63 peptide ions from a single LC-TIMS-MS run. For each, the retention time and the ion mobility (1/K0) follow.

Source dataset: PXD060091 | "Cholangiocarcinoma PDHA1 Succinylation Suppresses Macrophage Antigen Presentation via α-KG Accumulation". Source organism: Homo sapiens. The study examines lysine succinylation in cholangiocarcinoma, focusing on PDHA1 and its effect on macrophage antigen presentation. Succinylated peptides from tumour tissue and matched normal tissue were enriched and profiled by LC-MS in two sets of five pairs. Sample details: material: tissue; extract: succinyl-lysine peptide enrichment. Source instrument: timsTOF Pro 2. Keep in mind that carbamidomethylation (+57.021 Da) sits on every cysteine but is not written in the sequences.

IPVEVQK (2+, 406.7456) RT 9.7 min; 1/K0 = 0.752
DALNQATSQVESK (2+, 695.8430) RT 16.8 min; 1/K0 = 0.975
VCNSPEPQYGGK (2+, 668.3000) RT 8.1 min; 1/K0 = 0.920
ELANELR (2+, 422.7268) RT 13.1 min; 1/K0 = 0.797
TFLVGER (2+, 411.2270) RT 20.6 min; 1/K0 = 0.761
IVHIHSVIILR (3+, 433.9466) RT 27.0 min; 1/K0 = 0.839
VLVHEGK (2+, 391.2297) RT 5.6 min; 1/K0 = 0.763
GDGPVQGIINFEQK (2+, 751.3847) RT 37.5 min; 1/K0 = 1.010
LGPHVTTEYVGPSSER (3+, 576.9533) RT 19.2 min; 1/K0 = 0.810
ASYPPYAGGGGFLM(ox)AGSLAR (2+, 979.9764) RT 41.5 min; 1/K0 = 1.154
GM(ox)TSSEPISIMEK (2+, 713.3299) RT 25.1 min; 1/K0 = 0.975
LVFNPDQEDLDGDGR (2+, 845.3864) RT 31.4 min; 1/K0 = 1.033
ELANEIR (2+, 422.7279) RT 13.1 min; 1/K0 = 0.798
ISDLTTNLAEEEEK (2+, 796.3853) RT 25.6 min; 1/K0 = 1.042
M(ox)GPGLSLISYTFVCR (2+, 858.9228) RT 51.6 min; 1/K0 = 1.072
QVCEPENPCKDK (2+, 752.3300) RT 6.2 min; 1/K0 = 1.015
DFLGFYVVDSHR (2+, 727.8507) RT 45.0 min; 1/K0 = 1.024
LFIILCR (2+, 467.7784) RT 43.2 min; 1/K0 = 0.822
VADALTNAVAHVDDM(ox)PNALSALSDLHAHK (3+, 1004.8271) RT 43.6 min; 1/K0 = 1.129
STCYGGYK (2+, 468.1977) RT 6.9 min; 1/K0 = 0.788
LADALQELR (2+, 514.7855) RT 28.4 min; 1/K0 = 0.852
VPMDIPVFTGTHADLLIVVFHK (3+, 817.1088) RT 56.8 min; 1/K0 = 1.089
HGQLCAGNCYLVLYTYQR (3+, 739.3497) RT 36.7 min; 1/K0 = 0.987
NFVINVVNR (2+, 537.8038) RT 32.6 min; 1/K0 = 0.859
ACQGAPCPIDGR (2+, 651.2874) RT 10.8 min; 1/K0 = 0.913
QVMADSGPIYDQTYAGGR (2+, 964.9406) RT 26.6 min; 1/K0 = 1.128
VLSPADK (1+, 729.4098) RT 6.8 min; 1/K0 = 0.958
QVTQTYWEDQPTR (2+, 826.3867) RT 21.2 min; 1/K0 = 1.024
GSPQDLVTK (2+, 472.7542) RT 12.5 min; 1/K0 = 0.795
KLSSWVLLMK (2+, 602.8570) RT 39.8 min; 1/K0 = 0.928
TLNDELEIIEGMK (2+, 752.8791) RT 48.3 min; 1/K0 = 1.029
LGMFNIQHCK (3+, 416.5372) RT 23.2 min; 1/K0 = 0.745
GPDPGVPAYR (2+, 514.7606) RT 15.0 min; 1/K0 = 0.812
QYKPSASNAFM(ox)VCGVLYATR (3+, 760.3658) RT 36.0 min; 1/K0 = 0.919
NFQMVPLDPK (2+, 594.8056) RT 35.6 min; 1/K0 = 0.933
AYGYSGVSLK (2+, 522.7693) RT 21.6 min; 1/K0 = 0.877
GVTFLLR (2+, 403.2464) RT 35.4 min; 1/K0 = 0.773
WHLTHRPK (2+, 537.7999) RT 5.6 min; 1/K0 = 0.888
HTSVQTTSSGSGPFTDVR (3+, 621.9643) RT 16.0 min; 1/K0 = 0.842
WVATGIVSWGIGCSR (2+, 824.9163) RT 49.1 min; 1/K0 = 1.045
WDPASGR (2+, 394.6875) RT 10.1 min; 1/K0 = 0.744
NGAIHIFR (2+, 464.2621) RT 18.0 min; 1/K0 = 0.814
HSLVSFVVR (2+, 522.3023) RT 28.5 min; 1/K0 = 0.867
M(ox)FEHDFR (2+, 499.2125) RT 10.6 min; 1/K0 = 0.845
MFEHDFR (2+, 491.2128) RT 15.1 min; 1/K0 = 0.832
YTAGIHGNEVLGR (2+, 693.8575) RT 16.1 min; 1/K0 = 0.995
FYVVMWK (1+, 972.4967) RT 42.4 min; 1/K0 = 1.111
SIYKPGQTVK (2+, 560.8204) RT 7.9 min; 1/K0 = 0.884
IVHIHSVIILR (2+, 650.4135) RT 27.0 min; 1/K0 = 0.981
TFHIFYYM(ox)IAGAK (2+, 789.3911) RT 40.3 min; 1/K0 = 1.061
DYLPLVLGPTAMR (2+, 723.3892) RT 52.3 min; 1/K0 = 0.994
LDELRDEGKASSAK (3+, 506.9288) RT 6.1 min; 1/K0 = 0.814
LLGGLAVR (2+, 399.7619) RT 27.4 min; 1/K0 = 0.776
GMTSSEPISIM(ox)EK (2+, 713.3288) RT 21.3 min; 1/K0 = 0.972
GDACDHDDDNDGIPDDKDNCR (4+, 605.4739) RT 6.7 min; 1/K0 = 0.838
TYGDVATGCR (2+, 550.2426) RT 8.9 min; 1/K0 = 0.836
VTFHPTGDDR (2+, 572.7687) RT 8.8 min; 1/K0 = 0.883
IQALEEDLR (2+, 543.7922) RT 20.3 min; 1/K0 = 0.864
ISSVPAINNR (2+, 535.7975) RT 16.2 min; 1/K0 = 0.827
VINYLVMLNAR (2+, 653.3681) RT 48.2 min; 1/K0 = 0.986
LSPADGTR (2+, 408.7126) RT 6.2 min; 1/K0 = 0.755
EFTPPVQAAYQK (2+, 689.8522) RT 25.4 min; 1/K0 = 0.961
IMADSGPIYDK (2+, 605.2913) RT 19.2 min; 1/K0 = 0.911